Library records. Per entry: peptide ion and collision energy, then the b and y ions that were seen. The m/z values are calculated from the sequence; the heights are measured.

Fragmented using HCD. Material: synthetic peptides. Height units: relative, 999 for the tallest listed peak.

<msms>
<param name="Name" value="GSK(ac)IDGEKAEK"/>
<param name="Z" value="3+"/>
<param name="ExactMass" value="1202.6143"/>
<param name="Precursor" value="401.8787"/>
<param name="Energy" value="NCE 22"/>
<data>
  <ion mz="145.0608" intensity="150" label="b(2)"/>
  <ion mz="147.1128" intensity="60" label="y(1)"/>
  <ion mz="238.1474" intensity="20" label="y(4)++"/>
  <ion mz="315.1663" intensity="90" label="b(3)"/>
  <ion mz="331.1794" intensity="300" label="y(6)++"/>
  <ion mz="347.1925" intensity="40" label="y(3)"/>
  <ion mz="388.6929" intensity="210" label="y(7)++"/>
  <ion mz="428.2504" intensity="30" label="b(4)"/>
  <ion mz="445.2349" intensity="709" label="y(8)++"/>
  <ion mz="475.2875" intensity="30" label="y(4)"/>
  <ion mz="529.2617" intensity="30" label="b(10)++"/>
  <ion mz="530.2877" intensity="999" label="y(9)++"/>
  <ion mz="543.2773" intensity="30" label="b(5)"/>
  <ion mz="573.8037" intensity="50" label="y(10)++"/>
  <ion mz="661.3515" intensity="50" label="y(6)"/>
  <ion mz="776.3785" intensity="100" label="y(7)"/>
  <ion mz="889.4625" intensity="10" label="y(8)"/>
</data>
</msms>

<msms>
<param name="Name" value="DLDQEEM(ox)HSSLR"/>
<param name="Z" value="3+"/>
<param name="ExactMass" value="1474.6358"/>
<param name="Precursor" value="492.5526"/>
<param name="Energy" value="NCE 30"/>
<data>
  <ion mz="175.1190" intensity="113" label="y(1)"/>
  <ion mz="229.1183" intensity="264" label="b(2)"/>
  <ion mz="288.2030" intensity="38" label="y(2)"/>
  <ion mz="300.1666" intensity="38" label="y(5)++"/>
  <ion mz="344.1452" intensity="57" label="b(3)"/>
  <ion mz="373.6843" intensity="57" label="y(6)++"/>
  <ion mz="375.2350" intensity="113" label="y(3)"/>
  <ion mz="438.2056" intensity="75" label="y(7)++"/>
  <ion mz="462.2671" intensity="207" label="y(4)"/>
  <ion mz="502.7269" intensity="151" label="y(8)++"/>
  <ion mz="566.7562" intensity="151" label="y(9)++"/>
  <ion mz="599.3260" intensity="226" label="y(5)"/>
  <ion mz="624.2697" intensity="999" label="y(10)++"/>
  <ion mz="746.3614" intensity="94" label="y(6)"/>
  <ion mz="875.4040" intensity="94" label="y(7)"/>
  <ion mz="1004.4466" intensity="94" label="y(8)"/>
</data>
</msms>

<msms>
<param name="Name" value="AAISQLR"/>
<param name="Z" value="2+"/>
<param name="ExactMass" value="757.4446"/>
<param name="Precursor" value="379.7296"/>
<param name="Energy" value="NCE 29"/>
<data>
  <ion mz="143.0815" intensity="140" label="b(2)"/>
  <ion mz="175.1190" intensity="80" label="y(1)"/>
  <ion mz="256.1656" intensity="30" label="b(3)"/>
  <ion mz="288.2030" intensity="40" label="y(2)"/>
  <ion mz="308.6925" intensity="50" label="y(5)++"/>
  <ion mz="416.2616" intensity="60" label="y(3)"/>
  <ion mz="503.2936" intensity="999" label="y(4)"/>
  <ion mz="616.3777" intensity="619" label="y(5)"/>
  <ion mz="687.4148" intensity="170" label="y(6)"/>
</data>
</msms>

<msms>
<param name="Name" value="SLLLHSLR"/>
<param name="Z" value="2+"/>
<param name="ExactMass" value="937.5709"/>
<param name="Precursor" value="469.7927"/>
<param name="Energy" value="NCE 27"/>
<data>
  <ion mz="175.1190" intensity="70" label="y(1)"/>
  <ion mz="201.1234" intensity="669" label="b(2)"/>
  <ion mz="256.6506" intensity="270" label="y(4)++"/>
  <ion mz="288.2030" intensity="30" label="y(2)"/>
  <ion mz="313.1927" intensity="300" label="y(5)++"/>
  <ion mz="314.2074" intensity="500" label="b(3)"/>
  <ion mz="369.7347" intensity="719" label="y(6)++"/>
  <ion mz="375.2350" intensity="310" label="y(3)"/>
  <ion mz="426.2767" intensity="130" label="y(7)++"/>
  <ion mz="427.2915" intensity="40" label="b(4)"/>
  <ion mz="512.2939" intensity="999" label="y(4)"/>
  <ion mz="564.3504" intensity="60" label="b(5)"/>
  <ion mz="625.3780" intensity="819" label="y(5)"/>
  <ion mz="651.3824" intensity="10" label="b(6)"/>
  <ion mz="738.4621" intensity="759" label="y(6)"/>
</data>
</msms>

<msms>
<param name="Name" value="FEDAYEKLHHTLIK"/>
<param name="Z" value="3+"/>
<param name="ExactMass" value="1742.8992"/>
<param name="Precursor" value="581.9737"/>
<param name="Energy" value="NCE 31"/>
<data>
  <ion mz="147.1128" intensity="381" label="y(1)"/>
  <ion mz="187.1441" intensity="36" label="y(3)++"/>
  <ion mz="260.1969" intensity="218" label="y(2)"/>
  <ion mz="277.1183" intensity="490" label="b(2)"/>
  <ion mz="373.2809" intensity="73" label="y(3)"/>
  <ion mz="392.1452" intensity="182" label="b(3)"/>
  <ion mz="463.1823" intensity="36" label="b(4)"/>
  <ion mz="474.3286" intensity="127" label="y(4)"/>
  <ion mz="495.3164" intensity="54" label="y(8)++"/>
  <ion mz="559.8376" intensity="91" label="y(9)++"/>
  <ion mz="611.3875" intensity="164" label="y(5)"/>
  <ion mz="641.3693" intensity="200" label="y(10)++"/>
  <ion mz="676.8879" intensity="291" label="y(11)++"/>
  <ion mz="686.3200" intensity="36" label="b(11)++"/>
  <ion mz="734.4014" intensity="999" label="y(12)++"/>
  <ion mz="742.8621" intensity="345" label="b(12)++"/>
  <ion mz="748.4464" intensity="200" label="y(6)"/>
  <ion mz="798.9227" intensity="381" label="y(13)++"/>
  <ion mz="861.5305" intensity="91" label="y(7)"/>
  <ion mz="989.6255" intensity="36" label="y(8)"/>
  <ion mz="996.4673" intensity="36" label="b(8)"/>
  <ion mz="1118.6681" intensity="36" label="y(9)"/>
</data>
</msms>

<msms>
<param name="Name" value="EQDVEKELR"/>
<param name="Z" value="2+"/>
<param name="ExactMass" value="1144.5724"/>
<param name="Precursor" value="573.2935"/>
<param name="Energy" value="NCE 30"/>
<data>
  <ion mz="175.1190" intensity="210" label="y(1)"/>
  <ion mz="258.1085" intensity="150" label="b(2)"/>
  <ion mz="273.1739" intensity="20" label="y(4)++"/>
  <ion mz="288.2030" intensity="549" label="y(2)"/>
  <ion mz="373.1354" intensity="130" label="b(3)"/>
  <ion mz="387.2294" intensity="160" label="y(6)++"/>
  <ion mz="417.2456" intensity="280" label="y(3)"/>
  <ion mz="444.7429" intensity="230" label="y(7)++"/>
  <ion mz="472.2038" intensity="50" label="b(4)"/>
  <ion mz="508.7722" intensity="200" label="y(8)++"/>
  <ion mz="545.3406" intensity="460" label="y(4)"/>
  <ion mz="601.2464" intensity="20" label="b(5)"/>
  <ion mz="674.3832" intensity="789" label="y(5)"/>
  <ion mz="773.4516" intensity="360" label="y(6)"/>
  <ion mz="858.3840" intensity="90" label="b(7)"/>
  <ion mz="888.4785" intensity="999" label="y(7)"/>
  <ion mz="971.4680" intensity="30" label="b(8)"/>
  <ion mz="1016.5371" intensity="20" label="y(8)"/>
</data>
</msms>

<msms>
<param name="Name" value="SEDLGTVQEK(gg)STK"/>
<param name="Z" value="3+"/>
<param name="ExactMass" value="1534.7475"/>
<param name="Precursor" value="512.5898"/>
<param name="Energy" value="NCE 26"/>
<data>
  <ion mz="147.1128" intensity="50" label="y(1)"/>
  <ion mz="217.0819" intensity="549" label="b(2)"/>
  <ion mz="248.1605" intensity="40" label="y(2)"/>
  <ion mz="289.1689" intensity="10" label="y(4)++"/>
  <ion mz="332.1089" intensity="320" label="b(3)"/>
  <ion mz="335.1925" intensity="130" label="y(3)"/>
  <ion mz="353.6901" intensity="20" label="y(5)++"/>
  <ion mz="417.7194" intensity="100" label="y(6)++"/>
  <ion mz="445.1929" intensity="50" label="b(4)"/>
  <ion mz="467.2536" intensity="120" label="y(7)++"/>
  <ion mz="502.2144" intensity="30" label="b(5)"/>
  <ion mz="517.7775" intensity="100" label="y(8)++"/>
  <ion mz="546.2882" intensity="490" label="y(9)++"/>
  <ion mz="577.3304" intensity="170" label="y(4)"/>
  <ion mz="602.8303" intensity="230" label="y(10)++"/>
  <ion mz="603.2620" intensity="80" label="b(6)"/>
  <ion mz="660.3437" intensity="999" label="y(11)++"/>
  <ion mz="702.3304" intensity="30" label="b(7)"/>
  <ion mz="706.3730" intensity="330" label="y(5)"/>
  <ion mz="724.8650" intensity="80" label="y(12)++"/>
  <ion mz="834.4316" intensity="410" label="y(6)"/>
  <ion mz="933.5000" intensity="120" label="y(7)"/>
  <ion mz="1034.5476" intensity="30" label="y(8)"/>
  <ion mz="1091.5691" intensity="90" label="y(9)"/>
</data>
</msms>

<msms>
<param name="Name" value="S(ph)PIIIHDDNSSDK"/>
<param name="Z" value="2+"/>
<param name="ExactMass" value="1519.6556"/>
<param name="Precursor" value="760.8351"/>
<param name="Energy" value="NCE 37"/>
<data>
  <ion mz="147.1128" intensity="290" label="y(1)"/>
  <ion mz="262.1397" intensity="200" label="y(2)"/>
  <ion mz="265.0584" intensity="50" label="b(2)"/>
  <ion mz="349.1718" intensity="190" label="y(3)"/>
  <ion mz="378.1425" intensity="719" label="b(3)"/>
  <ion mz="436.2038" intensity="160" label="y(4)"/>
  <ion mz="459.1834" intensity="320" label="y(8)++"/>
  <ion mz="491.2265" intensity="20" label="b(4)"/>
  <ion mz="515.7255" intensity="60" label="y(9)++"/>
  <ion mz="550.2467" intensity="360" label="y(5)"/>
  <ion mz="572.2675" intensity="80" label="y(10)++"/>
  <ion mz="628.8095" intensity="30" label="y(11)++"/>
  <ion mz="665.2737" intensity="370" label="y(6)"/>
  <ion mz="677.3359" intensity="80" label="y(12)++"/>
  <ion mz="780.3006" intensity="639" label="y(7)"/>
  <ion mz="917.3596" intensity="999" label="y(8)"/>
  <ion mz="1030.4436" intensity="669" label="y(9)"/>
  <ion mz="1143.5277" intensity="539" label="y(10)"/>
  <ion mz="1256.6117" intensity="60" label="y(11)"/>
</data>
</msms>

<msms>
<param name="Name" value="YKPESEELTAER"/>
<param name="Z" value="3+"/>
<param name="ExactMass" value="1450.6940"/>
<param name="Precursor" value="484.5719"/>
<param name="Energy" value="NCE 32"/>
<data>
  <ion mz="175.1190" intensity="170" label="y(1)"/>
  <ion mz="238.6268" intensity="60" label="y(4)++"/>
  <ion mz="292.1656" intensity="100" label="b(2)"/>
  <ion mz="295.1689" intensity="20" label="y(5)++"/>
  <ion mz="304.1616" intensity="130" label="y(2)"/>
  <ion mz="367.6714" intensity="20" label="b(6)++"/>
  <ion mz="375.1987" intensity="410" label="y(3)"/>
  <ion mz="476.2463" intensity="999" label="y(4)"/>
  <ion mz="518.2609" intensity="20" label="b(4)"/>
  <ion mz="580.7751" intensity="40" label="y(10)++"/>
  <ion mz="589.3304" intensity="330" label="y(5)"/>
  <ion mz="605.2930" intensity="20" label="b(5)"/>
  <ion mz="644.8226" intensity="20" label="y(11)++"/>
  <ion mz="718.3730" intensity="130" label="y(6)"/>
  <ion mz="734.3356" intensity="50" label="b(6)"/>
  <ion mz="863.3781" intensity="160" label="b(7)"/>
  <ion mz="934.4476" intensity="50" label="y(8)"/>
  <ion mz="976.4622" intensity="20" label="b(8)"/>
  <ion mz="1063.4902" intensity="20" label="y(9)"/>
</data>
</msms>

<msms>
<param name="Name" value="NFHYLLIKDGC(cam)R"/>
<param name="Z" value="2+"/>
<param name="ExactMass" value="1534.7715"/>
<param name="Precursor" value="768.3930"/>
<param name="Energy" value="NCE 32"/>
<data>
  <ion mz="175.1190" intensity="150" label="y(1)"/>
  <ion mz="262.1186" intensity="40" label="b(2)"/>
  <ion mz="392.1711" intensity="729" label="y(3)"/>
  <ion mz="399.1775" intensity="749" label="b(3)"/>
  <ion mz="507.1980" intensity="150" label="y(4)"/>
  <ion mz="562.2408" intensity="340" label="b(4)"/>
  <ion mz="569.3079" intensity="70" label="y(9)++"/>
  <ion mz="635.2930" intensity="330" label="y(5)"/>
  <ion mz="637.8373" intensity="579" label="y(10)++"/>
  <ion mz="675.3250" intensity="230" label="b(5)"/>
  <ion mz="711.3715" intensity="100" label="y(11)++"/>
  <ion mz="748.3770" intensity="440" label="y(6)"/>
  <ion mz="788.4090" intensity="150" label="b(6)"/>
  <ion mz="861.4611" intensity="569" label="y(7)"/>
  <ion mz="974.5452" intensity="909" label="y(8)"/>
  <ion mz="1137.6085" intensity="999" label="y(9)"/>
  <ion mz="1274.6674" intensity="200" label="y(10)"/>
</data>
</msms>

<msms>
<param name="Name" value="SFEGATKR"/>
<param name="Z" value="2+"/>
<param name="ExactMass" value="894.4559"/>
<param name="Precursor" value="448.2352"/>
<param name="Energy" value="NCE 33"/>
<data>
  <ion mz="175.1190" intensity="300" label="y(1)"/>
  <ion mz="235.1077" intensity="270" label="b(2)"/>
  <ion mz="238.1530" intensity="10" label="y(4)++"/>
  <ion mz="266.6637" intensity="40" label="y(5)++"/>
  <ion mz="303.2139" intensity="40" label="y(2)"/>
  <ion mz="331.1850" intensity="70" label="y(6)++"/>
  <ion mz="364.1503" intensity="20" label="b(3)"/>
  <ion mz="404.2616" intensity="80" label="y(3)"/>
  <ion mz="404.7192" intensity="110" label="y(7)++"/>
  <ion mz="475.2987" intensity="70" label="y(4)"/>
  <ion mz="532.3202" intensity="829" label="y(5)"/>
  <ion mz="661.3628" intensity="999" label="y(6)"/>
  <ion mz="808.4312" intensity="20" label="y(7)"/>
</data>
</msms>

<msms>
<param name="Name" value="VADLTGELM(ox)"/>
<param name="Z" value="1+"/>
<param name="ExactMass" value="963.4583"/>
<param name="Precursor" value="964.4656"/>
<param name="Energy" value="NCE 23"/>
<data>
  <ion mz="166.0532" intensity="60" label="y(1)"/>
  <ion mz="279.1373" intensity="200" label="y(2)"/>
  <ion mz="286.1397" intensity="40" label="b(3)"/>
  <ion mz="399.2238" intensity="70" label="b(4)"/>
  <ion mz="408.1799" intensity="60" label="y(3)"/>
  <ion mz="465.2014" intensity="480" label="y(4)"/>
  <ion mz="500.2715" intensity="200" label="b(5)"/>
  <ion mz="557.2930" intensity="100" label="b(6)"/>
  <ion mz="566.2490" intensity="480" label="y(5)"/>
  <ion mz="679.3331" intensity="160" label="y(6)"/>
  <ion mz="686.3356" intensity="999" label="b(7)"/>
  <ion mz="794.3600" intensity="180" label="y(7)"/>
  <ion mz="799.4196" intensity="839" label="b(8)"/>
  <ion mz="865.3972" intensity="20" label="y(8)"/>
</data>
</msms>